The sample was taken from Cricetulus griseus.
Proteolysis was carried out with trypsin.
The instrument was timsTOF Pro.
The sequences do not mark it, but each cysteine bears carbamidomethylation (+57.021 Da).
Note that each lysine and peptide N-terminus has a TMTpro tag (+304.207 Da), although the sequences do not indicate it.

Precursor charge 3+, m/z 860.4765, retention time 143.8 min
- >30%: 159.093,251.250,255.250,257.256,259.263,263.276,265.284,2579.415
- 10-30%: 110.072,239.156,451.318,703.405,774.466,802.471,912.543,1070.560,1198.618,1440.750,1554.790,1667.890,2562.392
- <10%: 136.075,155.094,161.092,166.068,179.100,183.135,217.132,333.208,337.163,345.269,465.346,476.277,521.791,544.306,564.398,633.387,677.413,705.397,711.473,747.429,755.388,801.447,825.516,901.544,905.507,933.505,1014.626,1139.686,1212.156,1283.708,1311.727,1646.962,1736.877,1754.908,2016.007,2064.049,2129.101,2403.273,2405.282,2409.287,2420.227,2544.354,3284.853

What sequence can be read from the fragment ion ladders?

Precursor at m/z 860.4765 and 3+, hence neutral mass 2578.408 Da.

Here is the y series, read from the C-terminus and starting from water plus a proton (19.018):
y1 451.318: +432.300 = K(+304.21)
y2 564.398: +113.080 = L/I
y3 711.473: +147.075 = F
y4 825.516: +114.043 = N
y5 912.543: +87.027 = S
y7 1139.686: +227.143 = a mass that would fit A + R, or L/I + N, or Q + V
The gap from the last y ion to the whole peptide (MH+) is 1439.73, which corresponds to residues not identified by this step

b fragments, read from the N-terminus, starting with one proton (1.007):
b 633.387: +632.380 = residues not identified by this step
b 747.429: +114.042 = N
b 933.505: +186.076 = W
b 1070.560: +137.055 = H
b 1198.618: +128.058 = Q
b 1440.750: +242.132 = a mass that would fit E + L/I
b 1554.790: +114.040 = N
b 1667.890: +113.100 = L/I
b 1754.908: +87.018 = S
b 2016.007: +261.099 = a mass that would fit F + N
b 2129.101: +113.094 = L/I
(MH+ - H2O) less the final b ion: 432.30 = K(+304.21)

The steps fix [632.380]NWHQ[242.132]NLSNFLK, where a mass stands for residues that they leave open. Read L as L or I.

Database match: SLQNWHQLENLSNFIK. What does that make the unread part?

[+304.2071]-SLQ accounts for the 632.380 gap (calc. 632.382).
LE accounts for the 242.132 gap (calc. 242.127).
Peptide mass: 2578.415 Da (calculated).

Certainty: 99%
Ions assigned: y1 (451.32), y2 (564.40), y3 (711.47), y4 (825.52), y5 (912.54), y7 (1139.69), b3 (633.39), b4 (747.43), b5 (933.51), b6 (1070.56), b7 (1198.62), b8 (1311.73), b9 (1440.75), b10 (1554.79), b11 (1667.89), b12 (1754.91), b14 (2016.01), b15 (2129.10), b12-H2O (1736.88), a5 (905.51), a8 (1283.71), parent (2579.42), immonium H (110.07), immonium W (159.09)